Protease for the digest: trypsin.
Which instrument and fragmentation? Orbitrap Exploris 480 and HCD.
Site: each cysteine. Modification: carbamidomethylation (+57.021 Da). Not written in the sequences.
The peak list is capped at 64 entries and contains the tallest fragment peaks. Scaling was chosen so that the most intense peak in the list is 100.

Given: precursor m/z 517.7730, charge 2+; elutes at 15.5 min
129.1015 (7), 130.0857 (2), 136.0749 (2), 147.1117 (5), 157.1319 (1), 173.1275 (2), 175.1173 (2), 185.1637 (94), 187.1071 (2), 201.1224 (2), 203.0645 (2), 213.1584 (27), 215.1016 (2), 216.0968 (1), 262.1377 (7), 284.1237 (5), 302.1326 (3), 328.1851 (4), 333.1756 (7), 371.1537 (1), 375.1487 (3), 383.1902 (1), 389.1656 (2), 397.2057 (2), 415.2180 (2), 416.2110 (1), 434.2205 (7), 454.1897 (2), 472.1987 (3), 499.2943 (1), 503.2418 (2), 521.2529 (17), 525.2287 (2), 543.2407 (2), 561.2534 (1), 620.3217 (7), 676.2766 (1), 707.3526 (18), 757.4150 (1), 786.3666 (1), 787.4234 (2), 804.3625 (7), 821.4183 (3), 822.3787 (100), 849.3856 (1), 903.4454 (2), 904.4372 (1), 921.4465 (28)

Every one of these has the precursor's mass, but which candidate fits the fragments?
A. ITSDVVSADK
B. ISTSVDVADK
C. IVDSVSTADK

The answer is C.

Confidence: 0.99
Ions assigned: y1-H2O at 129.1015, y1-NH3 at 130.0857, y1 at 147.1117, a2 at 185.1637, internal SV at 187.1071, internal DS at 203.0645, b2 at 213.1584, internal VD at 215.1016, y2 at 262.1377, internal VDS-H2O at 284.1237, internal VDS at 302.1326, b3 at 328.1851, y3 at 333.1756, internal STAD at 375.1487, internal DSVS at 389.1656, b4-H2O at 397.2057, b4 at 415.2180, y4-H2O at 416.2110, y4 at 434.2205, y5-H2O at 503.2418, y5 at 521.2529, y6 at 620.3217, y7 at 707.3526, y8-H2O at 804.3625, y8 at 822.3787, y9 at 921.4465